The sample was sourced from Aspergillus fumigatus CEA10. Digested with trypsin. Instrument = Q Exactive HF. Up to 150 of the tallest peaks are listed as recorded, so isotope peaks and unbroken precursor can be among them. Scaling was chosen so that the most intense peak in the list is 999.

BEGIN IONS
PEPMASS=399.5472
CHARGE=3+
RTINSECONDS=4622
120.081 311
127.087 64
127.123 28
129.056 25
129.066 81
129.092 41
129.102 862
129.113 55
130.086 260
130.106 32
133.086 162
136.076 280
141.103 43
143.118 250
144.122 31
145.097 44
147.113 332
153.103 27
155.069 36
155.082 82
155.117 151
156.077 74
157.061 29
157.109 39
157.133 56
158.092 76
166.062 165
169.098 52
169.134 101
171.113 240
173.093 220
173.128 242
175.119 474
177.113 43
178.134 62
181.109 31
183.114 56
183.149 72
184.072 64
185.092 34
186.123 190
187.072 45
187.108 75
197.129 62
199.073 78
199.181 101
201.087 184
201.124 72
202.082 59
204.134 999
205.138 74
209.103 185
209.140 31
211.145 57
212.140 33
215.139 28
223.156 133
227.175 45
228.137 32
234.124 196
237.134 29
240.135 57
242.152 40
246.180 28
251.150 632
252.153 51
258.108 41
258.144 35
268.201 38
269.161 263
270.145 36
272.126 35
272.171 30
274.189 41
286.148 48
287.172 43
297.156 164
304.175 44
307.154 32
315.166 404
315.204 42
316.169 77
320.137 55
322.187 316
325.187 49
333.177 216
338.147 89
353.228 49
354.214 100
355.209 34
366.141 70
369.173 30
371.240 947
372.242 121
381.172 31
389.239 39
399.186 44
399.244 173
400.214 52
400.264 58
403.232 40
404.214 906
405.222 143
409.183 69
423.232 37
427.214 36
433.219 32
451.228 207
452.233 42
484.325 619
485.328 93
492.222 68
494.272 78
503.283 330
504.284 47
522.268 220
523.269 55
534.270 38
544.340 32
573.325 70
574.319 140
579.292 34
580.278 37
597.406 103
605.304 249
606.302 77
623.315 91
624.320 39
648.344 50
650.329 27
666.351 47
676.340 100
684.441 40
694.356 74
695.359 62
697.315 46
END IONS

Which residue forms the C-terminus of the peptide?
Lysine, K.

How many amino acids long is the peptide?
Residues: 12.

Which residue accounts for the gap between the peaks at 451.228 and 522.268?
The residue matching the gap of 71.040 is alanine (A), residue mass 71.037.

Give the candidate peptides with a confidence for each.
1) LHAEATAVAEGK [very strong, 99%]

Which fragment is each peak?
129.102 = y1-H2O; 130.086 = y1-NH3; 130.106 = y1-H2O M+1; 147.113 = y1; 186.123 = y2-H2O; 187.108 = y2-NH3; 204.134 = y2; 205.138 = y2 M+1; 223.156 = a2; 242.152 = int(AVA); 251.150 = b2; 252.153 = b2 M+1; 258.108 = int(AEG); 272.126 = int(AEA); 304.175 = b3-H2O; 315.166 = y3-H2O; 316.169 = y10+++; 320.137 = int(HAE-H2O); 322.187 = b3; 333.177 = y3; 338.147 = int(HAE); 404.214 = y4; 409.183 = int(HAEA); 423.232 = a4; 433.219 = b4-H2O; 451.228 = b4; 452.233 = b4 M+1; 494.272 = a5; 503.283 = y5; 504.284 = y5 M+1; 522.268 = b5; 523.269 = b5 M+1; 574.319 = y6; 605.304 = b6-H2O; 606.302 = b6-H2O M+1; 623.315 = b6; 624.320 = b6 M+1; 676.340 = b7-H2O; 694.356 = b7; 695.359 = b7 M+1